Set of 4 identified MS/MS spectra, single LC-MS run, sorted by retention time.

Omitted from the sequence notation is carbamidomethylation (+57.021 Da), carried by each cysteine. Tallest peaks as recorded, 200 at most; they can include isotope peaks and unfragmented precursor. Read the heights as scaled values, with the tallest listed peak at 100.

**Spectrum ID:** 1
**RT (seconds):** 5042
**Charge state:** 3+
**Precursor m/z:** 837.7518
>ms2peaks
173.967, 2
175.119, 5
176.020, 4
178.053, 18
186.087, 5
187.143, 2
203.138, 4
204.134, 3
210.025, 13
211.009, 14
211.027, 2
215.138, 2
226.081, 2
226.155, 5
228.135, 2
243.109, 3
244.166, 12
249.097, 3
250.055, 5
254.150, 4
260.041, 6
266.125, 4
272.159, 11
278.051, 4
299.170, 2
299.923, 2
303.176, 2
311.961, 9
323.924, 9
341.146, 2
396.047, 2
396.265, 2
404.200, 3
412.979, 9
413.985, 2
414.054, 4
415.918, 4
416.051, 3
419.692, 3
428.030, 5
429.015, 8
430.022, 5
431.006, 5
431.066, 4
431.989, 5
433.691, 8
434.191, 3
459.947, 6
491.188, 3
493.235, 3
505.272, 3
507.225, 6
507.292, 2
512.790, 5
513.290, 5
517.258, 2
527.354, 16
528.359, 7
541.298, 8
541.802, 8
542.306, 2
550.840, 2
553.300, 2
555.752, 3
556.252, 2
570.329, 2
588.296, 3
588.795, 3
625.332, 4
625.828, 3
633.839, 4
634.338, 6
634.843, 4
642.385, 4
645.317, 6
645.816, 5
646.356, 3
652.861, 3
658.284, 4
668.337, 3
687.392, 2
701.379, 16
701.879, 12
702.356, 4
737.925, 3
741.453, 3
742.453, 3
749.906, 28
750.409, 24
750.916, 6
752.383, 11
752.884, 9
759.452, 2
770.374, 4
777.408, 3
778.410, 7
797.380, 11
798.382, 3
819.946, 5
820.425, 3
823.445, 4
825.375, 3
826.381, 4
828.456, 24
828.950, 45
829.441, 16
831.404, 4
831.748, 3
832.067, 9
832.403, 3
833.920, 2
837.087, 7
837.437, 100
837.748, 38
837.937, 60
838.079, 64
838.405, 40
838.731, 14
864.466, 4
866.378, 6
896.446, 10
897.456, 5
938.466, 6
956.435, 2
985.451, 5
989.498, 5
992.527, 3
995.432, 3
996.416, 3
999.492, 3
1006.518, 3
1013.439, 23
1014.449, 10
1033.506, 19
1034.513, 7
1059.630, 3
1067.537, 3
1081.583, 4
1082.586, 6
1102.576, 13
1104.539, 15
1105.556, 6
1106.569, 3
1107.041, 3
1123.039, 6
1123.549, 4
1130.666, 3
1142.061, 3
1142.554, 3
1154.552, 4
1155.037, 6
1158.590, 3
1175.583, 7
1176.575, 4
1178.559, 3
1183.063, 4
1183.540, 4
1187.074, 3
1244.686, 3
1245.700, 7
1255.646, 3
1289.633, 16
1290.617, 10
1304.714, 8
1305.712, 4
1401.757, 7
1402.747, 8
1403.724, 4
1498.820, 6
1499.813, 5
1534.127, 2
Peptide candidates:
  GNQDKDAHFPPPSKQSLLFCPK (prob. 90%)
Mods: only the fixed ones | Monoisotopic mass: 2510.2376 Da | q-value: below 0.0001 | From protein: OCIA domain-containing protein 2 (OCIAD2, Q56VL3)
Assigned peaks: 226.155 [y(2)-H2O], 244.166 [y(2)], 404.200 [y(3)], 433.691 [b(8) 2+], 434.191 [b(8) 2+ isotope], 507.225 [b(9) 2+], 507.292 [int(PPPSK)], 555.752 [b(10) 2+], 556.252 [b(10) 2+ isotope], 625.332 [int(PPSKQS)], 652.861 [y(11) 2+], 658.284 [b(6)], 701.379 [y(12) 2+], 701.879 [y(12) 2+ isotope], 749.906 [y(13) 2+], 750.409 [y(13) 2+ isotope], 750.916 [y(13) 2+ 2nd isotope], 823.445 [y(14) 2+], 832.067 [p-NH3 3+], 832.403 [p-NH3 3+ isotope], 837.748 [p 3+], 838.079 [p 3+ isotope], 864.466 [y(7)], 866.378 [b(8)], 985.451 [a(9)], 992.527 [y(8)], 995.432 [b(9)-H2O], 996.416 [b(9)-NH3], 1013.439 [b(9)], 1014.449 [b(9) isotope], 1183.063 [b(21) 2+], 1304.714 [y(11)], 1305.712 [y(11) isotope], 1401.757 [y(12)], 1498.820 [y(13)], 1499.813 [y(13) isotope]

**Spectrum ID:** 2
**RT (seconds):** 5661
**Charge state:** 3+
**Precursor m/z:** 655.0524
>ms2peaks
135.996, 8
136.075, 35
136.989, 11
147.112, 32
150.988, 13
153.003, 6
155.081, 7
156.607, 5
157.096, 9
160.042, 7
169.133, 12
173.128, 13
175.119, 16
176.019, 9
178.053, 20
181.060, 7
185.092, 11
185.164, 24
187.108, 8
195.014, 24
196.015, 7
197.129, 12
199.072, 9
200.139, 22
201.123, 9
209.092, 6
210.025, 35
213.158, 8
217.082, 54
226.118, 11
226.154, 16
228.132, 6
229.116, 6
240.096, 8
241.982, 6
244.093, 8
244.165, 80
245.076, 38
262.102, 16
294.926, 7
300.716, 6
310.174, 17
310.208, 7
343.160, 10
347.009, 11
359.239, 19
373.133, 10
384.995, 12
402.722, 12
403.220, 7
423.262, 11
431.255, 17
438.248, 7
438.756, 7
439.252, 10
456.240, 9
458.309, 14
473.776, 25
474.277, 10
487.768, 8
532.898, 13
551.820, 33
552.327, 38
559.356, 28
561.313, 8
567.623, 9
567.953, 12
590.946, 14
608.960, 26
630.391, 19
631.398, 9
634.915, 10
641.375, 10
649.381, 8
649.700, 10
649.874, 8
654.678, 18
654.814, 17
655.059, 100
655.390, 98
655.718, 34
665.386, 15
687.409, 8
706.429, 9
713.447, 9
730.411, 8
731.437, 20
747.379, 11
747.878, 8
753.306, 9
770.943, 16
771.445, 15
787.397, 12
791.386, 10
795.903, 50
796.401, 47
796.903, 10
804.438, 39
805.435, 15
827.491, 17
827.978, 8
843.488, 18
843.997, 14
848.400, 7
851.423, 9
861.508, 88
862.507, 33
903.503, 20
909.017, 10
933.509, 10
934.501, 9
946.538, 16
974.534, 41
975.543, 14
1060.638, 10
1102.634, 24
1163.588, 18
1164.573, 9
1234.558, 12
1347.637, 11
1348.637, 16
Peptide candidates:
  LRQYKDVAKPVIELYK (prob. 99%)
Mods: none | Monoisotopic mass: 1962.1302 Da | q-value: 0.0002 | From protein: Adenylate kinase 4, mitochondrial (AK4, P27144)
Assigned peaks: 136.075 [immonium Y], 147.112 [y(1)], 310.174 [y(2)], 402.722 [b(6) 2+], 403.220 [b(6) 2+ isotope], 423.262 [y(3)], 431.255 [y(7) 2+], 439.252 [int(PVIE)], 487.768 [b(8) 2+], 551.820 [b(9) 2+], 552.327 [b(9) 2+ isotope], 561.313 [b(4)], 641.375 [b(11)-NH3 2+], 649.381 [p-NH3 3+], 649.874 [b(11) 2+], 665.386 [y(5)], 706.429 [b(12) 2+], 770.943 [b(13) 2+], 771.445 [b(13) 2+ isotope], 787.397 [b(6)-NH3], 804.438 [b(6)], 805.435 [b(6) isotope], 827.491 [b(14) 2+], 843.488 [y(7)-H2O], 861.508 [y(7)], 862.507 [y(7) isotope], 903.503 [b(7)], 909.017 [b(15) 2+], 946.538 [a(8)], 974.534 [b(8)], 975.543 [b(8) isotope], 1060.638 [y(9)], 1102.634 [b(9)]

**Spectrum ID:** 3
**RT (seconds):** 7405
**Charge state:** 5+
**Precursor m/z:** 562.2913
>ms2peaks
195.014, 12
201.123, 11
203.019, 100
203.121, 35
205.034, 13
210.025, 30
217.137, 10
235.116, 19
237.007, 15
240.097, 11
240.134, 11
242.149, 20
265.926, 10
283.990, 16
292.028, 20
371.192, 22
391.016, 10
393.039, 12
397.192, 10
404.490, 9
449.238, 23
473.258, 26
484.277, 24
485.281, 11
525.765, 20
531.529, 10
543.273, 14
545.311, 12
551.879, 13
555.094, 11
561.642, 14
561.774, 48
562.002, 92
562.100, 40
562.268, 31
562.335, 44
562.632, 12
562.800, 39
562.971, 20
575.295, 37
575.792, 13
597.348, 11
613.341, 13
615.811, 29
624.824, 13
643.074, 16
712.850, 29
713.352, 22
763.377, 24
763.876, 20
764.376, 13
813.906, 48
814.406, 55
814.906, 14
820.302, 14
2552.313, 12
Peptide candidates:
  IQEIIEQLDVTTSEYEKEKLNER (prob. 90%)
Mods: none | Monoisotopic mass: 2806.4236 Da | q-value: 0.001 | From protein: 60 kDa heat shock protein, mitochondrial (HSPD1, P10809)
Assigned peaks: 242.149 [b(2)], 371.192 [b(3)], 484.277 [b(4)], 485.281 [b(4) isotope], 712.850 [y(11) 2+], 713.352 [y(11) 2+ isotope], 763.377 [y(12) 2+], 763.876 [y(12) 2+ isotope], 764.376 [y(12) 2+ 2nd isotope], 813.906 [y(13) 2+], 814.406 [y(13) 2+ isotope], 814.906 [y(13) 2+ 2nd isotope]

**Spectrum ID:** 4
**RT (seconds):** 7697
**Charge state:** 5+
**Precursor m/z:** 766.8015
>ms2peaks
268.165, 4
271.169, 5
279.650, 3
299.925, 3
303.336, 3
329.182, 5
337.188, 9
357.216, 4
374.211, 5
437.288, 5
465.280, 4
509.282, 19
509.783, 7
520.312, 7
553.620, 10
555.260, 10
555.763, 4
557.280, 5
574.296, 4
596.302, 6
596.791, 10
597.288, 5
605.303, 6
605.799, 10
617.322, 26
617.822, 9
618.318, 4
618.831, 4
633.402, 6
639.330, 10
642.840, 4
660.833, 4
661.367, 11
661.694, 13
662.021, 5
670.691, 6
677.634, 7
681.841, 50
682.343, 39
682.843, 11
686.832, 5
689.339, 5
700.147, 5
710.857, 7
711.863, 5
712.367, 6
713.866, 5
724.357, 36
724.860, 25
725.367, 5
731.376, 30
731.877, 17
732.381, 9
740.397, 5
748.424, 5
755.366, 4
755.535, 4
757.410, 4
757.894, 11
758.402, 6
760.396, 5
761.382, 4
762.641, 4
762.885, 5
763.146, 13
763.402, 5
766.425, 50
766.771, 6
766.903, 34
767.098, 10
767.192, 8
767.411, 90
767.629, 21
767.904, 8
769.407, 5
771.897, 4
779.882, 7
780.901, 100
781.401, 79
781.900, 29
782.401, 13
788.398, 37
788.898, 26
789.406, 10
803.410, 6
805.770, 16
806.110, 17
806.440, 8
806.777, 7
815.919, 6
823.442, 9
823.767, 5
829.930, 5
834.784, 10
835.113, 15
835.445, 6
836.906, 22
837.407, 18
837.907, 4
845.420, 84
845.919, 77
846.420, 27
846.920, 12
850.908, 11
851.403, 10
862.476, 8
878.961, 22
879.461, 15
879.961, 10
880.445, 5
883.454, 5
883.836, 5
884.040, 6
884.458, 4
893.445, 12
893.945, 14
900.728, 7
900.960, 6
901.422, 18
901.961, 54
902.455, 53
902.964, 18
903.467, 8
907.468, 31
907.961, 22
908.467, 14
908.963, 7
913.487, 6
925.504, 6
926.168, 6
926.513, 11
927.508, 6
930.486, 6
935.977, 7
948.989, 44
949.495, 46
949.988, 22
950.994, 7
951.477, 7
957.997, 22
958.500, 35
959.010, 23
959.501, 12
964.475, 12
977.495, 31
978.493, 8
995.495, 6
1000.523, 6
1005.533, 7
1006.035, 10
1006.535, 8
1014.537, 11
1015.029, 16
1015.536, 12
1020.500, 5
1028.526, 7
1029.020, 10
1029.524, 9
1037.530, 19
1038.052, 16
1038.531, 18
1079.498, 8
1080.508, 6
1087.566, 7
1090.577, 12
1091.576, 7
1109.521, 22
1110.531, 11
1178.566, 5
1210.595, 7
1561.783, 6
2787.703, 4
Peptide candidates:
  MAVAAREGDAHPLGALPVGTLINNVESEPGRGAQYIR (prob. 90%)
Mods: none | Monoisotopic mass: 3828.9693 Da | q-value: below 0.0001 | From protein: Large ribosomal subunit protein uL2m (MRPL2, Q5T653)
Assigned peaks: 268.165 [int(PLG)], 509.282 [y(9) 2+], 509.783 [y(9) 2+ isotope], 555.260 [b(11) 2+], 555.763 [b(11) 2+ isotope], 617.322 [y(11) 2+], 617.822 [y(11) 2+ isotope], 618.318 [y(11) 2+ 2nd isotope], 639.330 [y(17) 3+], 681.841 [y(12) 2+], 682.343 [y(12) 2+ isotope], 682.843 [y(12) 2+ 2nd isotope], 724.357 [b(15) 2+], 724.860 [b(15) 2+ isotope], 725.367 [b(15) 2+ 2nd isotope], 731.376 [y(13) 2+], 731.877 [y(13) 2+ isotope], 732.381 [y(13) 2+ 2nd isotope], 757.410 [y(21) 3+], 763.402 [p-NH3 5+], 771.897 [b(16)-H2O 2+], 779.882 [y(14)-NH3 2+], 780.901 [b(16) 2+], 781.401 [b(16) 2+ isotope], 781.900 [b(16) 2+ 2nd isotope], 782.401 [b(16) 2+ 3rd isotope], 788.398 [y(14) 2+], 788.898 [y(14) 2+ isotope], 789.406 [y(14) 2+ 2nd isotope], 823.442 [b(25) 3+], 836.906 [y(15)-NH3 2+], 837.407 [y(15)-NH3 2+ isotope], 837.907 [y(15)-NH3 2+ 2nd isotope], 845.420 [y(15) 2+], 845.919 [y(15) 2+ isotope], 846.420 [y(15) 2+ 2nd isotope], 846.920 [y(15) 2+ 3rd isotope], 878.961 [b(18) 2+], 879.461 [b(18) 2+ isotope], 879.961 [b(18) 2+ 2nd isotope], 893.445 [y(16)-NH3 2+], 893.945 [y(16)-NH3 2+ isotope], 901.422 [b(9)], 901.961 [y(16) 2+], 902.455 [y(16) 2+ isotope], 902.964 [y(16) 2+ 2nd isotope], 903.467 [y(16) 2+ 3rd isotope], 907.468 [b(19) 2+], 948.989 [b(20)-H2O 2+], 949.495 [b(20)-H2O 2+ isotope], 949.988 [b(20)-H2O 2+ 2nd isotope], 957.997 [b(20) 2+], 958.500 [y(17) 2+], 959.010 [y(17) 2+ isotope], 1000.523 [y(9)-NH3], 1005.533 [b(21)-H2O 2+], 1006.035 [b(21)-NH3 2+], 1006.535 [b(21)-NH3 2+ isotope], 1014.537 [b(21) 2+], 1028.526 [y(19)-H2O 2+], 1029.020 [y(19)-NH3 2+], 1029.524 [y(19)-NH3 2+ isotope], 1037.530 [y(19) 2+], 1109.521 [b(11)], 1110.531 [b(11) isotope]

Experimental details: The study's record names Homo sapiens and Mus musculus. The digest was prepared with trypsin. Measurements were performed with Q Exactive as the instrument.